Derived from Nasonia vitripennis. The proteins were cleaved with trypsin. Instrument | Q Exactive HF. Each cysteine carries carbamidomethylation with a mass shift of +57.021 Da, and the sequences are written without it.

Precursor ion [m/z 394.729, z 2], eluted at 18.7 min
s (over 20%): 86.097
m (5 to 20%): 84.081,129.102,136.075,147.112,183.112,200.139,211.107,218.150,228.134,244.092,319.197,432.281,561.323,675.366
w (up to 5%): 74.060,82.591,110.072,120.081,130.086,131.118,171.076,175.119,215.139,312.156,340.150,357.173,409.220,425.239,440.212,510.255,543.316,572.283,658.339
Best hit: LNEITAK (0.99)
Elemental formula: C34H61N9O12 | Calculated mass: 787.4440 Da | Matched intensity: 85% | Backbone bonds with an ion: 6 of 6 | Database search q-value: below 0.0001
Peak identities: immonium T at 74.060, immonium K-NH3 at 84.081, immonium L/I at 86.097, y1-H2O+ at 129.102, y1-NH3+ at 130.086, y1+ at 147.112, a2+ at 200.139, b2-NH3+ at 211.107, internal IT at 215.139, y2+ at 218.150, b2+ at 228.134, internal NE at 244.092, y3+ at 319.197, b3-NH3+ at 340.150, b3+ at 357.173, y4+ at 432.281, y5-H2O+ at 543.316, y5+ at 561.323, y6-NH3+ at 658.339, y6+ at 675.366